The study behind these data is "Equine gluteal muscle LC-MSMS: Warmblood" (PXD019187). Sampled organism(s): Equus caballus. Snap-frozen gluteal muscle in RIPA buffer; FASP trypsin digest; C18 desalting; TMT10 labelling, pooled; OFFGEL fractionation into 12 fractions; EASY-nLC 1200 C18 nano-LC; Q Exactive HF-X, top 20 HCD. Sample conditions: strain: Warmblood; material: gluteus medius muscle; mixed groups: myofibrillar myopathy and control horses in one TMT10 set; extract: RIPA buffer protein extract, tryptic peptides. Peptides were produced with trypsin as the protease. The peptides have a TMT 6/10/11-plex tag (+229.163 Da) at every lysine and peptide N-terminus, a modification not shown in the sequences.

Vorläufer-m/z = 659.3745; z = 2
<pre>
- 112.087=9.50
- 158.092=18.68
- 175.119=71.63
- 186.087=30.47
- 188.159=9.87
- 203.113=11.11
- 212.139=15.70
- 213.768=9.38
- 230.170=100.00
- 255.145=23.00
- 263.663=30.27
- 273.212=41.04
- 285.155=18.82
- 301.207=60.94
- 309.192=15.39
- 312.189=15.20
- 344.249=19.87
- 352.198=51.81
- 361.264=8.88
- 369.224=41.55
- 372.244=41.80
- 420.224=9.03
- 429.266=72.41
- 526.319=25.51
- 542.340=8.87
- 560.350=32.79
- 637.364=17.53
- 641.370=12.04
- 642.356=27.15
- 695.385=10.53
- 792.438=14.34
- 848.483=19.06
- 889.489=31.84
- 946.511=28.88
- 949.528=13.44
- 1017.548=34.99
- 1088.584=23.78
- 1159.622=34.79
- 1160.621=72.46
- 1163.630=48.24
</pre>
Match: AAGPPPQTPPR 99%
Molecular formula: C56[13C]4H97N16[15N]O16
Bond coverage: 8 of 10
Taxon: Equus caballus
Measured neutral mass: 1316.734 Da
Peak identities: 230.170 cleaved tag; 429.266 b3; 175.119 y1; 301.207 b1; 352.198 y3-NH3; 372.244 b2; 369.224 y3; 273.212 a1; 1017.548 y10; 889.489 y8; 946.511 y9; 526.319 b4; 255.145 y2-NH3; 344.249 a2; 848.483 b7; 158.092 y1-NH3; 792.438 y7; 949.528 b8; 695.385 y6; 112.087 immonium R-NH3; 420.224 int. PPPQ